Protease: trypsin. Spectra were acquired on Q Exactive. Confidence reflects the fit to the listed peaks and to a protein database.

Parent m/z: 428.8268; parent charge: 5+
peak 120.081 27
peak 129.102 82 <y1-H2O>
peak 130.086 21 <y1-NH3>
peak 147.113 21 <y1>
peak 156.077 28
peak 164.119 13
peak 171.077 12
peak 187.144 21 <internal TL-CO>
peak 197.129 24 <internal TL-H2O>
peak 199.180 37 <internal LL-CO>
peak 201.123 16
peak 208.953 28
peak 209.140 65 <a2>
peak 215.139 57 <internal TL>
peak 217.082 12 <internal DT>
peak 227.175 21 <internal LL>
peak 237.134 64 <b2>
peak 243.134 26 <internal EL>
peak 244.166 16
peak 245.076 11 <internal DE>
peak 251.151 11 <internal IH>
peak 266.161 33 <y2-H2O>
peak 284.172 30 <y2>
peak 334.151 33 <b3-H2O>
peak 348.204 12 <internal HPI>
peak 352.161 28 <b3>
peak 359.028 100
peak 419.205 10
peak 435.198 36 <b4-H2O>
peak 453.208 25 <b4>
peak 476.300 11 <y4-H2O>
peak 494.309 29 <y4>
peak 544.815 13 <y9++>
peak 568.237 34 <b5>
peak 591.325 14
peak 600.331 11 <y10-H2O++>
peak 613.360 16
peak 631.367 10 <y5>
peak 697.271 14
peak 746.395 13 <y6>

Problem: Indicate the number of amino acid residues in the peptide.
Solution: 18 amino acid residues.

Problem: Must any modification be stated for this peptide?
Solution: Negative.

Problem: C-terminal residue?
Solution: Lysine, written K.

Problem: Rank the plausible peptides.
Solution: {"HVDTDELLETLKDHPIHK": "99%"}

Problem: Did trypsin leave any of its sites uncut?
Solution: The enzyme failed to cut after K12, giving a count of 1.